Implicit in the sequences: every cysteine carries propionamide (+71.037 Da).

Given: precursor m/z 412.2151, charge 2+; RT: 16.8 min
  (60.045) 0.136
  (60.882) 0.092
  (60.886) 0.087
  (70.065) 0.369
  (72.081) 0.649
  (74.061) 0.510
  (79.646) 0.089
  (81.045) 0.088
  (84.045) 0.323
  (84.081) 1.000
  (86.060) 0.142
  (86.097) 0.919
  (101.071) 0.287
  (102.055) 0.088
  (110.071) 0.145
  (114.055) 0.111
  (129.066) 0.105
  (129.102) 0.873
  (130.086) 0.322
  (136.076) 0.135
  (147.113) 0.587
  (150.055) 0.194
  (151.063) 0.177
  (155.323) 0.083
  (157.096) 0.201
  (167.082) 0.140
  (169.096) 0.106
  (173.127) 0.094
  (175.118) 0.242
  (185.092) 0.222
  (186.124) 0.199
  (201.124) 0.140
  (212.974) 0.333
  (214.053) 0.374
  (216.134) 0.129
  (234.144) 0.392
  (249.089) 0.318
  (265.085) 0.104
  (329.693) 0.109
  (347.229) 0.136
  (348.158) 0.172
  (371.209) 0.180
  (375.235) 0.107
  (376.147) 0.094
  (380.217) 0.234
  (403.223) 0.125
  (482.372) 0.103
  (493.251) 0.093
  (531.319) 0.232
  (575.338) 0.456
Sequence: TM[Oxidation]VEISK (prob. 0.99)
Modified residues: oxidation on M2; Chemical formula: C34H62N8O13S; Calculated monoisotopic mass: 822.4157 Da; Precursor error: -0.1 ppm; Bonds covered: 5 of 6; Precursor neutral mass: 822.416 Da
What each peak is: immonium K-NH3 84.081, immonium L/I 86.097, y(1)-H2O 129.102, immonium V 72.081, y(1) 147.113, a(1) 74.061, y(5) 575.338, y(2) 234.144, immonium E-H2O 84.045, y(1)-NH3 130.086, b(2) 249.089, p-CH4SO(2+) 380.217, b(2)-CH4SO 185.092, b(3) 348.158, immonium S 60.045, y(3) 347.229, y(2)-H2O 216.134, immonium E 102.055

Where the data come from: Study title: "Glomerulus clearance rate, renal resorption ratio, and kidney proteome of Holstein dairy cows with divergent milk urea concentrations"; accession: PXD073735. The origin of the sample is Bos taurus. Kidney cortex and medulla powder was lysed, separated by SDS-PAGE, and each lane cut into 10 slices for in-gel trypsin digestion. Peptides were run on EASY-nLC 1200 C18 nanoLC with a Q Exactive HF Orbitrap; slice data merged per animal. Sample conditions: strain: German Holstein; material: kidney cortex and medulla; medium: total mixed ration, 15% crude protein. The sample was digested using trypsin. The mass spectrometer was Q Exactive HF.